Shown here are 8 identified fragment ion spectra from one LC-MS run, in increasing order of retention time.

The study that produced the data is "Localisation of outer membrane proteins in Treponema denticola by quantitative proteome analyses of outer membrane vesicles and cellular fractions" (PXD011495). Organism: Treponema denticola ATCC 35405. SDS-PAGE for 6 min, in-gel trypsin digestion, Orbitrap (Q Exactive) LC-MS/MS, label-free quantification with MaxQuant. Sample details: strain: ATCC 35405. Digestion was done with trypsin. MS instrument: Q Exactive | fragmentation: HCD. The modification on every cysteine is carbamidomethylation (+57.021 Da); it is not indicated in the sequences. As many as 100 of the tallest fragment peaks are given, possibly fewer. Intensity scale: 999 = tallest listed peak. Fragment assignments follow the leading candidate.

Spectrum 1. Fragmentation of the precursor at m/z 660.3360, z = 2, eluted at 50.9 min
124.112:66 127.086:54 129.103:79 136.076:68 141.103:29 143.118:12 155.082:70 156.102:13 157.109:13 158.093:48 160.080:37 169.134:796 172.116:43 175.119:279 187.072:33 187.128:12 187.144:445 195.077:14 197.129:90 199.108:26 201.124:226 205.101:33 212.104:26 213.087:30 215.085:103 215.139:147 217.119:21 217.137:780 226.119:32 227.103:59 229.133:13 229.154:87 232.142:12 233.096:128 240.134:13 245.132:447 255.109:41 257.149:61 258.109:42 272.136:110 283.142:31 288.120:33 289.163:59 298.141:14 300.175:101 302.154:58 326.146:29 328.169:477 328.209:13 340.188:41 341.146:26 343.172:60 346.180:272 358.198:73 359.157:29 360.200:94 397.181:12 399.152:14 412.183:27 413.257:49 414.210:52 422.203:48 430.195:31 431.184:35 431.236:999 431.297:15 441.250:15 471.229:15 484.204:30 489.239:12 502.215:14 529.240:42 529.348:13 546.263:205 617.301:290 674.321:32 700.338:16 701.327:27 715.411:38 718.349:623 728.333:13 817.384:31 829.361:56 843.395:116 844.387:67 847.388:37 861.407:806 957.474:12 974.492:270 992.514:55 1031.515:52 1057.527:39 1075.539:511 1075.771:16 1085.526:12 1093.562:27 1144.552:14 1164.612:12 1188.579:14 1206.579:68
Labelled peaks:
m/z 175.119: y1 +R
m/z 289.163: y2 +N
m/z 360.200: y3 +A
m/z 431.236: y4 +A
m/z 546.263: y5 +D
m/z 617.301: y6 +A
m/z 718.349: y7 +T
m/z 861.407: y8 +E(me)
m/z 974.492: y9 +I
m/z 1075.539: y10 +T
m/z 1206.579: y11 +M
m/z 245.132: b2 +IM
m/z 346.180: b3 +T
m/z 1031.515: b10
m/z 157.109: y1-H2O
m/z 158.093: y1-NH3
m/z 272.136: y2-NH3
m/z 343.172: y3-NH3
m/z 414.210: y4-NH3
m/z 529.240: y5-NH3
m/z 700.338: y7-H2O
m/z 701.327: y7-NH3
m/z 843.395: y8-H2O
m/z 844.387: y8-NH3
m/z 422.203: y8-H2O^2
m/z 957.474: y9-NH3
m/z 1057.527: y10-H2O
m/z 1188.579: y11-H2O
m/z 328.169: b3-H2O
m/z 441.250: b4-H2O
m/z 217.137: a2
m/z 187.072: AD internal
m/z 187.144: TI-CO internal
m/z 197.129: TI-H2O internal
m/z 205.101: MT-CO internal
m/z 215.085: MT-H2O internal
m/z 215.139: TI internal
m/z 229.154: IE(me)-CO internal
m/z 233.096: MT internal
m/z 257.149: IE(me) internal
m/z 258.109: ADA internal
m/z 288.120: TAD internal
m/z 340.188: TIE(me)-H2O internal
m/z 358.198: TIE(me) internal
m/z 359.157: TADA internal
m/z 489.239: MTIE(me) internal
Proposed peptides:
* IMTIE(me)TADAANR (fairly confident, 90%)
Precursor mass error: +1.8 ppm; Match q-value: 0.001; Order not fixed by the main ion series: none

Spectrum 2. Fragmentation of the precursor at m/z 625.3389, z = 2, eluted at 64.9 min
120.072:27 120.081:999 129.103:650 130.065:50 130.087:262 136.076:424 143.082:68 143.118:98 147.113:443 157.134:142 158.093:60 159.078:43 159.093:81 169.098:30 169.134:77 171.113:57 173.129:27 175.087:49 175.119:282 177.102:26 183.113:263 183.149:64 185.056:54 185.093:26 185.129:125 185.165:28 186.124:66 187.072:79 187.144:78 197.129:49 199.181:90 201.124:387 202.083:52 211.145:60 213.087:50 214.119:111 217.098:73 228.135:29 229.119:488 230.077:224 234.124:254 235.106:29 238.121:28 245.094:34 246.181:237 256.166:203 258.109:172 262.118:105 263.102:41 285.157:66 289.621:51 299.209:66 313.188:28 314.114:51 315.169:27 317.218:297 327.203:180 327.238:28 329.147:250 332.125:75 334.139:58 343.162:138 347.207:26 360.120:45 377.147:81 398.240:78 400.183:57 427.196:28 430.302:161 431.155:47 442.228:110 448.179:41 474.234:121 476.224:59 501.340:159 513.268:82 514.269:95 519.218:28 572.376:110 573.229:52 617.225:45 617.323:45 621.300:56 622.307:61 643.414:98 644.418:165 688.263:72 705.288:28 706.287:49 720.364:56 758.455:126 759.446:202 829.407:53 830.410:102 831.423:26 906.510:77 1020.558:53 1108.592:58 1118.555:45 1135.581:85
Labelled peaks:
m/z 147.113: y1 +K
m/z 246.181: y2 +V
m/z 317.218: y3 +A
m/z 430.302: y4 +L
m/z 501.340: y5 +A
m/z 572.376: y6 +A
m/z 643.414: y7 +A
m/z 229.119: b2 +ID
m/z 343.162: b3 +N
m/z 129.103: y1-H2O
m/z 130.087: y1-NH3
m/z 299.209: y3-H2O
m/z 201.124: a2
m/z 315.169: a3
m/z 214.119: AAA internal
m/z 256.166: AAL internal
m/z 258.109: DAA internal
m/z 327.203: AAAL internal
m/z 329.147: DAAA internal
m/z 334.139: FDA internal
m/z 377.147: DNF internal
m/z 120.081: F immonium
m/z 644.418: y7 isotope
Proposed peptides:
* IDNFDAAALAVK at M+2 (confident, 99%)
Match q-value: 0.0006; Order not fixed by the main ion series: I1-D2, F4-D5

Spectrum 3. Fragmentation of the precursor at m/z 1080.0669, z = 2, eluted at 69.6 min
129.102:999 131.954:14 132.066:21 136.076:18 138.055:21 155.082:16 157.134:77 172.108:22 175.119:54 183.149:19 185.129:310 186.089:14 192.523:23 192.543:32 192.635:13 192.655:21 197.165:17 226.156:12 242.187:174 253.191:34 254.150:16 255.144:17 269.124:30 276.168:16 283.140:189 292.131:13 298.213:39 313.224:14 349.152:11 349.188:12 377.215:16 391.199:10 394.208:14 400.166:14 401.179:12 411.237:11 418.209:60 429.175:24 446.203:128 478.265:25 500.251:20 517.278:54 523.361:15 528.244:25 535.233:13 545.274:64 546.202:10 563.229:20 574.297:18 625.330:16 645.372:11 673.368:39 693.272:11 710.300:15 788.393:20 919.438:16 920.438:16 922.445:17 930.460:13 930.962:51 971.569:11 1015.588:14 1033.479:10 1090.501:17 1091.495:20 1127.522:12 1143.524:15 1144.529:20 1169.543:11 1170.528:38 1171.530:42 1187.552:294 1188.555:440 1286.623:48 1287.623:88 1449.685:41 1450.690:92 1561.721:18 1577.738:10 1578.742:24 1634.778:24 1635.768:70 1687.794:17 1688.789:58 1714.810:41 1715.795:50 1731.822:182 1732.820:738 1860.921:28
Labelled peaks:
m/z 175.119: y1 +R
m/z 276.168: y2 +T
m/z 377.215: y3 +T
m/z 478.265: y4 +T
m/z 625.330: y5 +F
m/z 788.393: y6 +Y
m/z 919.438: y7 +M
m/z 1033.479: y8 +N
m/z 1090.501: y9 +G
m/z 1187.552: y10 +P
m/z 1286.623: y11 +V
m/z 1449.685: y12 +Y
m/z 1577.738: y13 +Q
m/z 1634.778: y14 +G
m/z 1731.822: y15 +P
m/z 930.460: y16^2 +K
m/z 185.129: b2 +IA
m/z 298.213: b3 +I
m/z 523.361: b5 +KP
m/z 1169.543: y10-H2O
m/z 1170.528: y10-NH3
m/z 157.134: a2
m/z 254.150: VPG internal
m/z 269.124: PGN internal
m/z 283.140: PGQ internal
m/z 313.224: AIK internal
m/z 349.152: GQY internal
m/z 391.199: QYV internal
m/z 400.166: PGNM internal
m/z 411.237: KPGQ internal
m/z 446.203: PGQY internal
m/z 545.274: PGQYV internal
m/z 563.229: PGNMY internal
m/z 710.300: PGNMYF internal
m/z 136.076: Y immonium
m/z 920.438: y7 isotope
m/z 930.962: y16^2 isotope
m/z 1171.530: y10-NH3 isotope
m/z 1188.555: y10 isotope
m/z 1287.623: y11 isotope
m/z 1450.690: y12 isotope
m/z 1578.742: y13 isotope
m/z 1635.768: y14 isotope
m/z 1732.820: y15 isotope
Proposed peptides:
* IAIKPGQYVPGNMYFTTTR at M+2 (fairly confident, 85%)
* IAIKPGQ(deam)YVPGNMYFTTTR at M+1 (doubtful, 15%)
Deamidation and a 13C precursor both add about 1 Da.
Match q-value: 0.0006; Order not fixed by the main ion series: I1-A2

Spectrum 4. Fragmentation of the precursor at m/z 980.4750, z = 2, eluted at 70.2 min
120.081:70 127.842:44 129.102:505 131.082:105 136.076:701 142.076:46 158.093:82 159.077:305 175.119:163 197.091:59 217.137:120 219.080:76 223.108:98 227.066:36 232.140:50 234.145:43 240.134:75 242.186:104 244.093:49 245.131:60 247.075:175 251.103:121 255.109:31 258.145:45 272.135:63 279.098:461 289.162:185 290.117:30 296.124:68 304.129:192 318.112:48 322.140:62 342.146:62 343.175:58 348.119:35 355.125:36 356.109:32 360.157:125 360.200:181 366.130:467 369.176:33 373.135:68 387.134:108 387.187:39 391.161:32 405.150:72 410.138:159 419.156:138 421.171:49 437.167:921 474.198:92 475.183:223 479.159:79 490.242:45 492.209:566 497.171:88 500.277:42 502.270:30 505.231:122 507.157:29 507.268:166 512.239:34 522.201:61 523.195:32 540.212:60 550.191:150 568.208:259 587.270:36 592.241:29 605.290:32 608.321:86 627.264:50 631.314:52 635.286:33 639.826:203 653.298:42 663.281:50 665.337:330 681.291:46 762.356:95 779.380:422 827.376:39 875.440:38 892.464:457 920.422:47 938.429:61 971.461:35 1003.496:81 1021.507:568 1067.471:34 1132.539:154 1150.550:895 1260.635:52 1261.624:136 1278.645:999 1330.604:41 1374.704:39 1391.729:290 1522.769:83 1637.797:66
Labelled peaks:
m/z 175.119: y1 +R
m/z 232.140: y2 +G
m/z 289.162: y3 +G
m/z 360.200: y4 +A
m/z 507.268: y5 +F
m/z 608.321: y6 +T
m/z 665.337: y7 +G
m/z 779.380: y8 +N
m/z 892.464: y9 +L
m/z 1021.507: y10 +E
m/z 1150.550: y11 +E
m/z 1278.645: y12 +K
m/z 639.826: y12^2
m/z 1391.729: y13 +I
m/z 1522.769: y14 +M
m/z 1637.797: y15 +D
m/z 159.077: b2 +AS
m/z 322.140: b3 +Y
m/z 437.167: b4 +D
m/z 568.208: b5 +M
m/z 681.291: b6 +I
m/z 938.429: b8 +KE
m/z 1067.471: b9 +E
m/z 158.093: y1-NH3
m/z 272.135: y3-NH3
m/z 343.175: y4-NH3
m/z 490.242: y5-NH3
m/z 762.356: y8-NH3
m/z 875.440: y9-NH3
m/z 1003.496: y10-H2O
m/z 1132.539: y11-H2O
m/z 1260.635: y12-H2O
m/z 1261.624: y12-NH3
m/z 631.314: y12-NH3^2
m/z 1374.704: y13-NH3
m/z 304.129: b3-H2O
m/z 419.156: b4-H2O
m/z 550.191: b5-H2O
m/z 663.281: b6-H2O
m/z 920.422: b8-H2O
m/z 827.376: b15-NH3^2
m/z 131.082: a2
m/z 540.212: a5
m/z 653.298: a6
m/z 971.461: precursor-NH3^2
m/z 217.137: MI-CO internal
m/z 219.080: DM-CO internal
m/z 223.108: SY-CO internal
m/z 240.134: KE-H2O internal
m/z 242.186: IK internal
m/z 245.131: MI internal
m/z 247.075: DM internal
m/z 251.103: SY internal
m/z 258.145: KE internal
m/z 279.098: YD internal
m/z 348.119: SYD-H2O internal
m/z 360.157: DMI internal
m/z 366.130: SYD internal
m/z 369.176: KEE-H2O internal
m/z 387.187: KEE internal
m/z 410.138: YDM internal
m/z 497.171: SYDM internal
m/z 502.270: MIKE internal
m/z 120.081: F immonium
m/z 136.076: Y immonium
Proposed peptides:
* ASYDMIKEELNGTFAGGR at M+1 (confident, 99%)
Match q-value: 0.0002; Order not fixed by the main ion series: A1-S2

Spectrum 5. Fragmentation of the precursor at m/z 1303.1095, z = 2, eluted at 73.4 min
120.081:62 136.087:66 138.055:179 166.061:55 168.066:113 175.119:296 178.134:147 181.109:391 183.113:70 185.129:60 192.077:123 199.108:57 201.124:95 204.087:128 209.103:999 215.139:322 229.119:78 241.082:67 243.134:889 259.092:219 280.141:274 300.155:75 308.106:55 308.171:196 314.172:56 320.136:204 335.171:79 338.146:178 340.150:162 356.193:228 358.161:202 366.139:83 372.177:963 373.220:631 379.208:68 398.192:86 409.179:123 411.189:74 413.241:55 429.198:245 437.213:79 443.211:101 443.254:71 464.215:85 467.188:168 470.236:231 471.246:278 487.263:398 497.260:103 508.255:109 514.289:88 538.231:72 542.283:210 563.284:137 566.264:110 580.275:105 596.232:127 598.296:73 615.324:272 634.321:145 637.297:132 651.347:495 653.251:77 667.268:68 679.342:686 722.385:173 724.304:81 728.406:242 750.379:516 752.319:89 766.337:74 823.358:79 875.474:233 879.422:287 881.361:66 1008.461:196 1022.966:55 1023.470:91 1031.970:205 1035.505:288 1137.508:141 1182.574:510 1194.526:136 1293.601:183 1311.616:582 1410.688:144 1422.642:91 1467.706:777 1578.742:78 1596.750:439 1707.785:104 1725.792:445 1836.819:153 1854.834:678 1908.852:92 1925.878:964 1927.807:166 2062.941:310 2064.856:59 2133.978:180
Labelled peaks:
m/z 175.119: y1 +R
m/z 373.220: y3 +PT
m/z 487.263: y4 +N
m/z 615.324: y5 +Q
m/z 728.406: y6 +L
m/z 875.474: y7 +F
m/z 1035.505: y8 +C
m/z 1182.574: y9 +F
m/z 1311.616: y10 +E
m/z 1410.688: y11 +V
m/z 1467.706: y12 +G
m/z 1596.750: y13 +E
m/z 1725.792: y14 +E
m/z 1854.834: y15 +E
m/z 1925.878: y16 +A
m/z 2062.941: y17 +H
m/z 1031.970: y17^2
m/z 2133.978: y18 +A
m/z 243.134: b2 +IE
m/z 372.177: b3 +E
m/z 471.246: b4 +V
m/z 542.283: b5 +A
m/z 679.342: b6 +H
m/z 750.379: b7 +A
m/z 879.422: b8 +E
m/z 1008.461: b9 +E
m/z 1137.508: b10 +E
m/z 1194.526: b11 +G
m/z 1293.601: b12 +V
m/z 1422.642: b13 +E
m/z 356.193: y3-NH3
m/z 470.236: y4-NH3
m/z 598.296: y5-NH3
m/z 1578.742: y13-H2O
m/z 1707.785: y14-H2O
m/z 1836.819: y15-H2O
m/z 1908.852: y16-NH3
m/z 1022.966: y17-H2O^2
m/z 215.139: a2
m/z 443.254: a4
m/z 514.289: a5
m/z 651.347: a6
m/z 722.385: a7
m/z 181.109: AH-CO internal
m/z 199.108: PT internal
m/z 201.124: EV-CO internal
m/z 209.103: AH internal
m/z 229.119: EV internal
m/z 241.082: EE-H2O internal
m/z 259.092: EE internal
m/z 280.141: AHA internal
m/z 300.155: EVA internal
m/z 308.106: FC internal
m/z 308.171: VAH internal
m/z 320.136: HAE-H2O internal
m/z 338.146: HAE internal
m/z 340.150: EEV-H2O internal
m/z 358.161: EEV internal
m/z 379.208: VAHA internal
m/z 429.198: EEVA internal
m/z 437.213: EVAH internal
m/z 467.188: HAEE internal
m/z 120.081: F immonium
m/z 1023.470: y17-H2O^2 isotope
Proposed peptides:
* IEEVAHAEEEGVEFCFLQNPTR at M+1 (confident, 99%)
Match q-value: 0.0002; Order not fixed by the main ion series: I1-E2, P20-T21

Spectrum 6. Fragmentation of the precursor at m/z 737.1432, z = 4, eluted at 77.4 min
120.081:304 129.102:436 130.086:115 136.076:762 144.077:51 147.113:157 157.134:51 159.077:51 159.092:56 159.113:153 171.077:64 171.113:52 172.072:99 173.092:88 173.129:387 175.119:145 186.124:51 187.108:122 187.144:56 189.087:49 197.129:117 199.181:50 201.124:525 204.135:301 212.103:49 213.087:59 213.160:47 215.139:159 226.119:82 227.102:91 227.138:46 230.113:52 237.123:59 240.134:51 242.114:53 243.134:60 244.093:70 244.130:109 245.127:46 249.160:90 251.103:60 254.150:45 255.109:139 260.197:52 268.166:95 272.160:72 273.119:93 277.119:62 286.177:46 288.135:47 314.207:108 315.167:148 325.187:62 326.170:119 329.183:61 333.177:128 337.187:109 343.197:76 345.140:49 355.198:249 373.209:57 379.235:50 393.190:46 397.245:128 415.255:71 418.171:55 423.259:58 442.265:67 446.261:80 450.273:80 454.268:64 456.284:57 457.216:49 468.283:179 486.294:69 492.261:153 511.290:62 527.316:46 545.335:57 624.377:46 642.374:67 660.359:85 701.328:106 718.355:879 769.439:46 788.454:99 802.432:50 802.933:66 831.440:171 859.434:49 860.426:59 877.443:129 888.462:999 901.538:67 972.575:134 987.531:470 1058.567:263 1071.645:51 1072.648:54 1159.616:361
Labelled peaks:
m/z 147.113: y1 +K
m/z 204.135: y2 +G
m/z 333.177: y3 +E
m/z 446.261: y4 +I
m/z 545.335: y5 +V
m/z 660.359: y6 +D
m/z 788.454: y7 +K
m/z 901.538: y8 +L
m/z 972.575: y9 +A
m/z 1071.645: y10 +V
m/z 802.432: y15^2
m/z 172.072: b2 +NG
m/z 273.119: b3 +T
m/z 877.443: b8
m/z 129.102: y1-H2O
m/z 130.086: y1-NH3
m/z 186.124: y2-H2O
m/z 187.108: y2-NH3
m/z 315.167: y3-H2O
m/z 527.316: y5-H2O
m/z 442.265: y8-H2O^2
m/z 255.109: b3-H2O
m/z 418.171: b4-H2O
m/z 859.434: b8-H2O
m/z 144.077: a2
m/z 245.127: a3
m/z 254.150: TVA-H2O internal
m/z 272.160: TVA internal
m/z 329.183: QTV internal
m/z 343.197: VDK internal
m/z 345.140: TDQ internal
m/z 456.284: DKVI internal
m/z 136.076: Y immonium
m/z 802.933: y15^2 isotope
m/z 1072.648: y10 isotope
Proposed peptides:
* NGTYVDKVIYSVSTDQTVALKDVIEGK at M+3 (confident, 99%)
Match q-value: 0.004; Order not fixed by the main ion series: N1-G2, Y4-V8, I9-V12, S13-T17

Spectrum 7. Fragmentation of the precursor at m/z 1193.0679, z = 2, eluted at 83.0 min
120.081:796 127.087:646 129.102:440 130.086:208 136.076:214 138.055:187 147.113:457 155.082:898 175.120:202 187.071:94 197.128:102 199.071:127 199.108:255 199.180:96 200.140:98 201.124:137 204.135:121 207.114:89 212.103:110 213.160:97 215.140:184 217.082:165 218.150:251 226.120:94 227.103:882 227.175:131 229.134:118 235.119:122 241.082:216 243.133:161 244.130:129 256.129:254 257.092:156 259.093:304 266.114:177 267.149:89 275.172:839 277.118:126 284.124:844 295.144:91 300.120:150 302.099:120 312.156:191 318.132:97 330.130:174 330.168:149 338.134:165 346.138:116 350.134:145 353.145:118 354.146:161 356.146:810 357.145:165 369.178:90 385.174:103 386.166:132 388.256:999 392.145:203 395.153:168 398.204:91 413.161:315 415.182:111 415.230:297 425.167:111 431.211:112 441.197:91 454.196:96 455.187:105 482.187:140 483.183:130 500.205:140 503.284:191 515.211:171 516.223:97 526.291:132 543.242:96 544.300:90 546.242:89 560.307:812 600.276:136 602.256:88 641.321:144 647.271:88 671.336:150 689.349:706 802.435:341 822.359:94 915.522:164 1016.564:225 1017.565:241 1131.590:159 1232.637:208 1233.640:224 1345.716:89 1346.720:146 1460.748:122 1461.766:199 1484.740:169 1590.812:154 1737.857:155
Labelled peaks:
m/z 147.113: y1 +K
m/z 218.150: y2 +A
m/z 275.172: y3 +G
m/z 388.256: y4 +I
m/z 503.284: y5 +D
m/z 560.307: y6 +G
m/z 689.349: y7 +E
m/z 802.435: y8 +I
m/z 915.522: y9 +L
m/z 1016.564: y10 +T
m/z 1131.590: y11 +D
m/z 1232.637: y12 +T
m/z 1345.716: y13 +L
m/z 1460.748: y14 +D
m/z 155.082: b2 +GP
m/z 284.124: b3 +E
m/z 500.205: b5 +ES
m/z 647.271: b6 +F
m/z 129.102: y1-H2O
m/z 130.086: y1-NH3
m/z 200.140: y2-H2O
m/z 201.124: y2-NH3
m/z 671.336: y7-H2O
m/z 266.114: b3-H2O
m/z 395.153: b4-H2O
m/z 482.187: b5-H2O
m/z 127.087: a2
m/z 256.129: a3
m/z 187.071: EG internal
m/z 197.128: LT-H2O internal
m/z 199.071: ES-H2O internal
m/z 199.108: PE-CO internal
m/z 199.180: LI-CO internal
m/z 215.140: LT internal
m/z 217.082: ES internal
m/z 227.103: PE internal
m/z 227.175: LI internal
m/z 241.082: EE-H2O internal
m/z 243.133: IE internal
m/z 259.093: EE internal
m/z 267.149: FF-CO internal
m/z 277.118: FE internal
m/z 295.144: FF internal
m/z 300.120: TDT-H2O internal
m/z 302.099: EGD internal
m/z 312.156: DLT-H2O internal
m/z 318.132: TDT internal
m/z 330.168: DLT internal
m/z 338.134: PEE-H2O internal
m/z 356.146: PEE internal
m/z 392.145: FED internal
m/z 415.182: IEGD internal
m/z 431.211: LTDT internal
m/z 120.081: F immonium
m/z 1017.565: y10 isotope
m/z 1233.640: y12 isotope
m/z 1346.720: y13 isotope
Proposed peptides:
* GPEESFFEDLTDTLIEGDIGAK at M+2 (confident, 99%)
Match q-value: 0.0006; Order not fixed by the main ion series: G1-P2, E4-S5, F7-E8

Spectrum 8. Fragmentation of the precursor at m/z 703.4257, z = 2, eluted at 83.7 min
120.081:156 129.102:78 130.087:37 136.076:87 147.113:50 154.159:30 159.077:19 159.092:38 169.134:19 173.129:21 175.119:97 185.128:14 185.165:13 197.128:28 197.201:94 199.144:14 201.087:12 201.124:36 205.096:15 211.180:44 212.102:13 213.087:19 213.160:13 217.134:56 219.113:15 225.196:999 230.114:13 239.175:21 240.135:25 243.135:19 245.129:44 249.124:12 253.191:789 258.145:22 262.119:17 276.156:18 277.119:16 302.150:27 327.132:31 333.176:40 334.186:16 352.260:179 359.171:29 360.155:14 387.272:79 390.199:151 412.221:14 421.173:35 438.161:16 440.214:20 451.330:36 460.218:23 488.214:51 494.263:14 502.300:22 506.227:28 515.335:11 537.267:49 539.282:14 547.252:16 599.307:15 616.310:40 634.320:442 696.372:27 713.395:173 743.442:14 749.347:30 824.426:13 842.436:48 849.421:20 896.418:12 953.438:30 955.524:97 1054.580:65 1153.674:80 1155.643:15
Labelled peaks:
m/z 175.119: y1 +R
m/z 387.272: y3 +IV
m/z 502.300: y4 +D
m/z 713.395: y6 +PN
m/z 842.436: y7 +E
m/z 955.524: y8 +L
m/z 1054.580: y9 +V
m/z 1153.674: y10 +V
m/z 253.191: b2 +(+26)-IL
m/z 352.260: b3 +V
m/z 451.330: b4 +V
m/z 696.372: y6-NH3
m/z 824.426: y7-H2O
m/z 225.196: a2
m/z 185.165: LV-CO internal
m/z 199.144: VV internal
m/z 212.102: PN internal
m/z 213.160: LV internal
m/z 243.135: LE internal
m/z 327.132: PND internal
m/z 440.214: PNDI internal
m/z 539.282: PNDIV internal
Proposed peptides:
* (+26)-ILVVLEPNDIVR (fairly confident, 85%)
Precursor mass error: +2.0 ppm; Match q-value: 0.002; Order not fixed by the main ion series: I1-L2, P7-N8, I10-V11